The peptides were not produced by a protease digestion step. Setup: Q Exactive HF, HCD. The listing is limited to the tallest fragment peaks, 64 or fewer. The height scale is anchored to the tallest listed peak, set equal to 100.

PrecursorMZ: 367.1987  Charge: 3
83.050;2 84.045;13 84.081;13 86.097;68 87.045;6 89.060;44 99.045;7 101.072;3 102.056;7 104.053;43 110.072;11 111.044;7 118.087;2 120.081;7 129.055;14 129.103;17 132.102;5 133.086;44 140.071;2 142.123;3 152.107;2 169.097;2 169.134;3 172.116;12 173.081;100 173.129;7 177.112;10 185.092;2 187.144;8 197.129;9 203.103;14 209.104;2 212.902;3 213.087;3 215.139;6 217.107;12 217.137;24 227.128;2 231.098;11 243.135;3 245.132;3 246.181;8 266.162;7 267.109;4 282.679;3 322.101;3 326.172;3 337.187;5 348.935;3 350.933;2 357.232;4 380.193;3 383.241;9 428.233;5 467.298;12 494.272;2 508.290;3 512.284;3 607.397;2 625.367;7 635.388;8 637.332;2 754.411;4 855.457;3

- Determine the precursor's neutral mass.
  Multiplying (m/z − 1.00728) by 3 gives a neutral mass of 1098.574 Da.

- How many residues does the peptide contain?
  9 amino acid residues.

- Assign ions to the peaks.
  - y1 +V, 118.087
- y2 +K, 246.181
- y3 +H, 383.241
- y4 +E, 512.284
- y5 +I, 625.367
- y6 +E, 754.411
- y7 +T, 855.457
- y7 2+, 428.233
- b2 +ML, 245.132
- y4-H2O, 494.272
- a2, 217.137
- int IEH, 380.193
- int IEHK, 508.290
- imm(E-H2O), 84.045
- imm(K-NH3), 84.081
- imm(L/I), 86.097
- imm(E), 102.056
- imm(M), 104.053
- imm(H), 110.072

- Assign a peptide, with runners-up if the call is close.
  MLTEIEHKV (confidence 99%)

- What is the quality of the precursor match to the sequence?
  The m/z calculates to 367.1987, so the error is -0.1 ppm.

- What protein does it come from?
  Nesprin-2 (SYNE2, Q8WXH0), residues 4282 to 4290.

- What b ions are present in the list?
  b2.